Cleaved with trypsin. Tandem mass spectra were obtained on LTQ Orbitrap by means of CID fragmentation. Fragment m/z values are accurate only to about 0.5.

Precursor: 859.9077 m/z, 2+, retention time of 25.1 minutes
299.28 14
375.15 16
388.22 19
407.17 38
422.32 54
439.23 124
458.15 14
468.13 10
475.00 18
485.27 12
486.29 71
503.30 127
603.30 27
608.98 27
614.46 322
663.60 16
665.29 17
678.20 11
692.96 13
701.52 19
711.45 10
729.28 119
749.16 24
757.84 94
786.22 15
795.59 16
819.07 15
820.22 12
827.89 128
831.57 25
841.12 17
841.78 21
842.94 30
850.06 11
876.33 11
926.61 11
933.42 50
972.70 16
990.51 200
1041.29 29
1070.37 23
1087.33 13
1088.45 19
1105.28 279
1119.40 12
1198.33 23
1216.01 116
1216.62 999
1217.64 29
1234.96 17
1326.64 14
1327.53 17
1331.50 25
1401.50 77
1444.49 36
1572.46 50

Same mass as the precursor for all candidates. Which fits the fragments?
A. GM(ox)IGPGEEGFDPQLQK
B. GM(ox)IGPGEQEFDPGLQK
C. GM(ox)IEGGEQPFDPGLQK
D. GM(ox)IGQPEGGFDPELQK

Best fit: D

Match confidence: 0.99
Peak annotations: 1216.62 y11, 614.46 y5, 1105.28 b11, 990.51 y9 or b10, 503.30 b5, 729.28 b7 or y6, 757.84 y14(2+), 1401.50 y13, 486.29 b5-17, 1572.46 b15, 933.42 y8, 1444.49 b14, 1217.64 y11 13C, 608.98 y11(2+), 1331.50 b13, 831.57 y15(2+), 1198.33 y11-18